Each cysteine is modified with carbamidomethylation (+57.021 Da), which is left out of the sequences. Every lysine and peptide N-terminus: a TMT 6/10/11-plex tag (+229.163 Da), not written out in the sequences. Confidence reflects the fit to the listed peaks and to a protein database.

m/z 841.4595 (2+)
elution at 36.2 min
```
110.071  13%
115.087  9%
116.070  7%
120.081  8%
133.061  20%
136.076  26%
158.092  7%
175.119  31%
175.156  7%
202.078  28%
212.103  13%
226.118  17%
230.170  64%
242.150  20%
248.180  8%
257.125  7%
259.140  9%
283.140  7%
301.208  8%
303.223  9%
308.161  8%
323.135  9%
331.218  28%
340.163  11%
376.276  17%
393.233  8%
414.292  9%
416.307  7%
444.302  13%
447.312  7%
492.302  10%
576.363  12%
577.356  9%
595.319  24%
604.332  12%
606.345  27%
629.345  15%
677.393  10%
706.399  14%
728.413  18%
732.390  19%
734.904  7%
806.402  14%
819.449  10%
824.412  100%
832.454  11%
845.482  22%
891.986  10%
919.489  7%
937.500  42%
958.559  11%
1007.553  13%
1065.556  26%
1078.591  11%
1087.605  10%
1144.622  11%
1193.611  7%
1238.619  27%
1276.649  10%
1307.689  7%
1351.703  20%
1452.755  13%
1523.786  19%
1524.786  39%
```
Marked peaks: y1 +R 175.119, y5 595.319, y9 1007.553, y10 +A 1078.591, y11 +C 1238.619, y12 +I 1351.703, b1 +T 331.218, b2 +I 444.302, b3 +C 604.332, b5 +AG 732.390, b6 +I 845.482, b7 +I 958.559, b8 +E 1087.605, b9 +G 1144.622, b10 +Y 1307.689, y1-NH3 158.092, y2-NH3 259.140, a1 303.223, a2 416.307, precursor-H2O(2+) 832.454, internal-AGI 242.150, imm Y 136.076, whole tag 230.170
First choice: TICAGIIEGYVTR
Chance of being right: 99%
Lower-ranked matches: none found
Formula: C71[13C]4H125N18[15N]O22S; Error: -1.6 ppm; Matched intensity: 39%; Neutral mass: 1680.904 Da; Specificity: one end was not made by the enzyme; Order taken from the database: V11-T12

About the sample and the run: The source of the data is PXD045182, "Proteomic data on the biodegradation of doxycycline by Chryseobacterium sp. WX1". Species of origin: Chryseobacterium sp. P567. Experimental condition: strain: WX1; material: cells; time: 24 h; medium: doxycycline degradation medium. Proteins were digested with trypsin. Instrument: Orbitrap Exploris 480; fragmentation: HCD.